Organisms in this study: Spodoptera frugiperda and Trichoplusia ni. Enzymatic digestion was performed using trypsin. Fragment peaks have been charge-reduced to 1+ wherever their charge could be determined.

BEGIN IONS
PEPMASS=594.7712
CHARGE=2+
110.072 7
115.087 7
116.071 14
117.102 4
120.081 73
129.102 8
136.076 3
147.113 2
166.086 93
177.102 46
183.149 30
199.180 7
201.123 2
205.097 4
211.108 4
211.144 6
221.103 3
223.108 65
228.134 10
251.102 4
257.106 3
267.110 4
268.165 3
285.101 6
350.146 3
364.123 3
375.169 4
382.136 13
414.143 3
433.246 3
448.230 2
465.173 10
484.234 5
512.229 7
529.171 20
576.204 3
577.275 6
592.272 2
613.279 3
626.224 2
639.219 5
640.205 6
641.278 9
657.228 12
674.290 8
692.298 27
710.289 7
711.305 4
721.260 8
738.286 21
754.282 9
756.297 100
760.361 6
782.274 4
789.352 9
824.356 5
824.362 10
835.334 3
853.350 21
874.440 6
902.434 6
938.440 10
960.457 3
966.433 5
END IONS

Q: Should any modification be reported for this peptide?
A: Yes, the peptide carries oxidation on M3.

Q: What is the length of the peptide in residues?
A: It contains 10 residues.

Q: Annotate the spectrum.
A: 166.086 = y1, 223.108 = y2, 433.246 = y4, 228.134 = b2, 375.169 = b3, 512.229 = b4, 756.297 = b6, 853.350 = b7, 966.433 = b8, 205.097 = y2-H2O, 211.108 = b2-NH3, 448.230 = b4-CH4SO, 577.275 = b5-CH4SO, 692.298 = b6-CH4SO, 738.286 = b6-H2O, 789.352 = b7-CH4SO, 835.334 = b7-H2O, 902.434 = b8-CH4SO, 484.234 = a4, 938.440 = a8, 183.149 = internal PI-CO, 211.144 = internal PI, 257.106 = internal M(ox)H-CO, 267.110 = internal HE, 268.165 = internal PIG, 285.101 = internal M(ox)H, 364.123 = internal HED-H2O, 382.136 = internal HED, 414.143 = internal M(ox)HE, 529.171 = internal M(ox)HED, 110.072 = imm(H), 120.081 = imm(F)

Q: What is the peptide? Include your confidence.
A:
1. VQM(ox)HEDPIGF [high, 99%]

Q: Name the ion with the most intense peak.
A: At m/z 756.297 the ion is b6, which denotes the first 6 residues (VQMHED), charge 1+.

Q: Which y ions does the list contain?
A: y1, y2 and y4.

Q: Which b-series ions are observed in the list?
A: b2, b3, b4, b6, b7 and b8.